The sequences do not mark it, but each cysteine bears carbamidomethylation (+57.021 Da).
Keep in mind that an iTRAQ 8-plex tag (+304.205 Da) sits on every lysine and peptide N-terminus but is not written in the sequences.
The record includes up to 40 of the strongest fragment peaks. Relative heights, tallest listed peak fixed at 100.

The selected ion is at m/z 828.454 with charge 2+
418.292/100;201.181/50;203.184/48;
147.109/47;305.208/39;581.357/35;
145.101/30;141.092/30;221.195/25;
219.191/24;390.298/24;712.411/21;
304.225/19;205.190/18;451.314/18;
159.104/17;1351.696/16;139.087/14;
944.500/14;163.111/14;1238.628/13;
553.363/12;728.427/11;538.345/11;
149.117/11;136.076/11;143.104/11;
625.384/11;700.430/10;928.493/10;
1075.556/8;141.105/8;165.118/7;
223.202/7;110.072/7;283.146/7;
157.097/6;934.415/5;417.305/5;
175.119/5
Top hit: IYFTDSSSK (prob. 0.99)
Calculated monoisotopic mass: 1654.9028 Da
Share of listed intensity explained: 40%
Backbone bonds with an ion: 7 of 8
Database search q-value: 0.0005
Neutral mass: 1654.893 Da
Order taken from the database: T4-D5
What each peak is: b1 (418.292), b2 (581.357), a1 (390.298), y4 (712.411), y1 (451.314), b5 (944.500), y8 (1238.628), a2 (553.363), b3 (728.427), y2 (538.345), immonium Y (136.076), y3 (625.384), a3 (700.430), y6 (928.493), y7 (1075.556)

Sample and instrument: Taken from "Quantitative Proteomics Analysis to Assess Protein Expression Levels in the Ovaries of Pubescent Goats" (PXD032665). The sample was prepared from Capra hircus. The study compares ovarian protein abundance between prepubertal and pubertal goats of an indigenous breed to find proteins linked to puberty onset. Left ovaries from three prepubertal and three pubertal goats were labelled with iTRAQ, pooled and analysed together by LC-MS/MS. Proteins were digested with trypsin. The mass spectrometer was Q Exactive HF.